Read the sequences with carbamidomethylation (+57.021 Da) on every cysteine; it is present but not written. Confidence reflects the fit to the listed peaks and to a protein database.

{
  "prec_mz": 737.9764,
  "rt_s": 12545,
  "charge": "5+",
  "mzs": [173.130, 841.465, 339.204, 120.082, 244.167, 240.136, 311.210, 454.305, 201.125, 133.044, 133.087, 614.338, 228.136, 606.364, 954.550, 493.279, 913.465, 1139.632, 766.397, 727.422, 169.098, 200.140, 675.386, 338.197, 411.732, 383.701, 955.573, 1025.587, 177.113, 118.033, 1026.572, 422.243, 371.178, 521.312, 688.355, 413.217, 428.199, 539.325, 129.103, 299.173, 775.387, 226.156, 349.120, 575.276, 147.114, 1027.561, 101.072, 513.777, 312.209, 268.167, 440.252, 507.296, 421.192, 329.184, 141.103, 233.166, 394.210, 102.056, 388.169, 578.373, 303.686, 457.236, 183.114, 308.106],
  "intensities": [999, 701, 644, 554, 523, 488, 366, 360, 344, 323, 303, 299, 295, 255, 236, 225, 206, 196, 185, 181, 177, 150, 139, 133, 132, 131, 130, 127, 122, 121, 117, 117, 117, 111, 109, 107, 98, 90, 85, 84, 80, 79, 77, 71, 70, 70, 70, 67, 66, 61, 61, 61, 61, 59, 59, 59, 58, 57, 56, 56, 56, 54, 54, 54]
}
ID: TVPAAVPGICFLSGGM(ox)SEEDATLNLNAINLCPLPK
How sure: 0.90
Close rivals: n/a
Modifications: oxidation on M16; Molecular formula: C160H261N41O52S3; Matched intensity: 74%; Backbone bonds with an ion: 12 of 34; Protein: Fructose-bisphosphate aldolase B (ALDOB, P05062); Position in protein: 260-294
Peak labels:
ion	m/z
a2	173.13
y7	841.47
int VPAA	339.20
imm. F	120.08
y2	244.17
int PAA	240.14
y4	454.31
b2	201.13
imm. C(cam)	133.04
y5	614.34
int LN	228.14
y8	954.55
int PAAVPG	493.28
y10	1139.63
y6	727.42
int PA	169.10
int LN-CO	200.14
b8-H2O	675.39
y9	1025.59
b5-H2O	422.24
int LCP	371.18
b6-H2O	521.31
int PGICFL	688.36
int NLNA	413.22
int PGIC	428.20
b6	539.33
y1-H2O	129.10
int LNA	299.17
y2-H2O	226.16
int SGGM(ox)	349.12
y1	147.11
int VPA	268.17
b5	440.25
int ICF	421.19
int TLN	329.18
int PA-CO	141.10
imm. E	102.06
int NLC	388.17
b2-H2O	183.11
int CF	308.11

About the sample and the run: The sample comes from Homo sapiens. Conditions of this sample: method: Q Exactive, LC-MS/MS. Cleavage enzyme: trypsin. Ion dissociation was performed by HCD.